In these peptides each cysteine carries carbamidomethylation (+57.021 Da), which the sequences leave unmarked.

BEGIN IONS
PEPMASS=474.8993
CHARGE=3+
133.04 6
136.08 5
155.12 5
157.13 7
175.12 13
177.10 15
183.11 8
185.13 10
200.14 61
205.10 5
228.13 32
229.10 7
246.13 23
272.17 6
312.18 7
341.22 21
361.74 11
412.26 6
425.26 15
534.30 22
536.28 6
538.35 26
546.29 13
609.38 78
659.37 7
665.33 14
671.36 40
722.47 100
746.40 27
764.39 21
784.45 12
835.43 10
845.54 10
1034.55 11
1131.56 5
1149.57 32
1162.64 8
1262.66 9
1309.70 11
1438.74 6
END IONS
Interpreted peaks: a1 (133.04), imm. Y (136.08), y1 (175.12), a2 (246.13), y2 (272.17), y4 (534.30), y5 (671.36), y6 (784.45), y8 (1034.55), y9-H2O (1131.56), y9 (1149.57), y10 (1262.66)
Suggested sequence: CLDSYLHYVPR
ID confidence: firm
Next best: -
Chemical formula: C64H95N17O18S
Monoisotopic mass: 1421.6762 Da
Precursor error: -0.1 ppm
Matched intensity: 25%
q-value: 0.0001
Source protein: Activating signal cointegrator 1 complex subunit 2 (Ascc2, Q91WR3)
Residues: 90-100
Species: Mus musculus
Neutral mass: 1421.676 Da

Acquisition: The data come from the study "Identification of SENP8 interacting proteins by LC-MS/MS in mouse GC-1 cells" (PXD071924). The sample under study is from Mus musculus. Enzyme used for proteolysis: trypsin. Analysis was carried out on Orbitrap Fusion Lumos. Peaks come from MaxQuant's processed lists, in which most multiply charged fragments are given as 1+.